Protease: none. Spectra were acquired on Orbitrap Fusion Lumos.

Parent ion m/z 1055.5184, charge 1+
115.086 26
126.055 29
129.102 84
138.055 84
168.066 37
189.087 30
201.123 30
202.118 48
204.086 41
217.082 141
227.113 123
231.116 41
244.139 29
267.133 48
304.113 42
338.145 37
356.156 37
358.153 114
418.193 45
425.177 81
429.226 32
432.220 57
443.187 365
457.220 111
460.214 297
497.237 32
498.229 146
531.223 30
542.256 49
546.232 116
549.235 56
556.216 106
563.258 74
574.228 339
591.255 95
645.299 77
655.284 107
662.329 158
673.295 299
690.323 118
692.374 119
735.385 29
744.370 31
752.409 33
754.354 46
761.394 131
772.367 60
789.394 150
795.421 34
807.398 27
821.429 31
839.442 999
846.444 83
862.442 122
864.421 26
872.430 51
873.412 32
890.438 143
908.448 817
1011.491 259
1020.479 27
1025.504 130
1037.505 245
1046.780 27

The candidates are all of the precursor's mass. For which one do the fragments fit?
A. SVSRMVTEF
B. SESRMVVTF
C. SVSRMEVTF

The answer is B. The counts of b and y ions that match are 2 for A, 10 for B and 4 for C.

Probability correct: 0.99
Matched peaks:
189.09,a2
201.12,internal-VT
217.08,b2
231.12,internal-MV
244.14,internal-SR
267.13,y2
304.11,b3
432.22,a4
443.19,b4-17
460.21,b4
563.26,a5
574.23,b5-17
591.26,b5
662.33,a6
673.30,b6-17
690.32,b6
735.39,y6-17
752.41,y6
761.39,a7
772.37,b7-17
789.39,b7
821.43,y7-18
839.44,y7
862.44,a8
872.43,b8-18
873.41,b8-17
890.44,b8
1037.51,prec-18